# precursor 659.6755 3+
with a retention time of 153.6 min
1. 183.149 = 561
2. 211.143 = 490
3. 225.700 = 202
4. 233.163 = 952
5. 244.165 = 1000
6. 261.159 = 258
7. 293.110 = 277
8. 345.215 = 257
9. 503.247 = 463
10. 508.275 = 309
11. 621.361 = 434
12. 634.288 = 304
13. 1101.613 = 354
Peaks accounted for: 183.149 = int(PI-CO); 211.143 = int(PI); 233.163 = a2; 244.165 = y2; 261.159 = b2; 293.110 = int(YE); 345.215 = y3; 503.247 = int(PIYE); 508.275 = y4; 621.361 = y5; 634.288 = int(PIYEM)
Ranking:
- LFPIYEMVESFIYTPK, 0.90
Modifications: none; Molecular formula: C97H141N17O25S; Error: +2.1 ppm; Matched intensity: 90%; Taxon: Ruegeria pomeroyi; Measured neutral mass: 1976.005 Da; Residues the ladder does not order: L1-F2, P3-F11, P15-K16

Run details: The study's record names Alteromonas macleodii and Ruegeria pomeroyi DSS-3. The sample: strain: DSS-3; material: cells; medium: acetate. Proteins were proteolysed with trypsin. Instrument for these spectra: Orbitrap Fusion.